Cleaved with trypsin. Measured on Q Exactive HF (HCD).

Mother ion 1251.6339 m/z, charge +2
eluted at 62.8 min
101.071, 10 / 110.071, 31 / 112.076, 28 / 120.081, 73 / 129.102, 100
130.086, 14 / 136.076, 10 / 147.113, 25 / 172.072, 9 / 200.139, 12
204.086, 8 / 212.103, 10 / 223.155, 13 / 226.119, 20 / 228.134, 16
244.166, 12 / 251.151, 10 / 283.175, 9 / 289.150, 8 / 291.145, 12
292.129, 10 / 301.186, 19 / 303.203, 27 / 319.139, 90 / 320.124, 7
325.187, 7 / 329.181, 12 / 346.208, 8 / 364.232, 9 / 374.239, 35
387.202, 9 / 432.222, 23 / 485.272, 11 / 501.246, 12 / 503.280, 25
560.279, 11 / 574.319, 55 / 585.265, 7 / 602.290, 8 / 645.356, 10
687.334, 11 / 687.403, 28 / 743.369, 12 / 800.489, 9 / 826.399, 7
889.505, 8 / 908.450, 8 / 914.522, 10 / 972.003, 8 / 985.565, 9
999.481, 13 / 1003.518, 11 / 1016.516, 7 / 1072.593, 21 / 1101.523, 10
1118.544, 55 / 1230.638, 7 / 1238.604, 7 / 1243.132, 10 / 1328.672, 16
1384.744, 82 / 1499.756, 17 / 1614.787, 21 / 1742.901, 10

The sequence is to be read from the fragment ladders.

The precursor at m/z 1251.6339 with charge 2+ has a neutral mass of 2501.253 Da.

From the C-terminus, the y series, with water plus one proton (19.018) as its origin:
y1 147.113: +128.095 = K
y ion 303.203: +156.090 = a mass that would fit R, or G + V
y ion 374.239: +71.036 = A
y ion 503.280: +129.041 = E
y ion 574.319: +71.039 = A
y ion 687.403: +113.084 = L/I
y ion 800.489: +113.086 = L/I
y ion 914.522: +114.033 = N
y ion 985.565: +71.043 = A
y ion 1072.593: +87.028 = S
y ion 1384.744: +312.151 = a gap that this step does not resolve
y ion 1499.756: +115.012 = D
y ion 1614.787: +115.031 = D
y ion 1742.901: +128.114 = K
How far from the last y ion to MH+? 759.36 = a gap that this step does not resolve

The b series is read from the N-terminus and starts from a proton (1.007):
b2 172.072: +171.065 = a mass that would fit G + N
b3 319.139: +147.067 = F
b4 432.222: +113.083 = L/I
b5 560.279: +128.057 = Q
b ion 1003.518: +443.239 = a gap that this step does not resolve
b ion 1118.544: +115.026 = D

Across the two ladders, b 560.279 to the complement of y 1742.901: 200.09 = a mass that would fit A + E

Result: [gap 171.065]FLQ[gap 200.09]KDD[gap 312.151]SANLLAEA[gap 156.090]K, incomplete where a mass is shown. Mass does not tell L from I, so L stands for either.

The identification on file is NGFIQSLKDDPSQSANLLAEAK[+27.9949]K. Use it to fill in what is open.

- NG: calculated 171.064, observed 171.065
- SL: calculated 200.116, observed 200.09
- PSQ: calculated 312.143, observed 312.151
- K[+27.9949]: calculated 156.090, observed 156.090
Whole peptide: calculated 2501.276 Da, measured 2501.253.

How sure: good, 90%
Annotation:
| m/z | ion |
|---|---|
| 129.102 | y1-H2O |
| 319.139 | b3 |
| 1384.744 | y13 |
| 120.081 | Imm-F |
| 574.319 | y5 |
| 1118.544 | b10 |
| 374.239 | y3 |
| 687.403 | y6 |
| 303.203 | y2 |
| 147.113 | y1 |
| 503.280 | y4 |
| 432.222 | b4 |
| 1072.593 | y10 |
| 1614.787 | y15 |
| 1499.756 | y14 |
| 228.134 | int. NL |
| 130.086 | y1-NH3 |
| 329.181 | int. IQS |
| 200.139 | int. NL-CO |
| 291.145 | a3 |
| 743.369 | b7-NH3 |
| 560.279 | b5 |
| 485.272 | y4-H2O |
| 1003.518 | b9 |
| 914.522 | y8 |
| 1101.523 | b10-NH3 |
| 101.071 | Imm-Q |
| 1742.901 | y16 |
| 1243.132 | parent-NH3^2 |
| 985.565 | y9 |
| 800.489 | y7 |
| 172.072 | b2 |
| 908.450 | b17^2 |
| 972.003 | y18^2 |
| 585.265 | int. PSQSAN |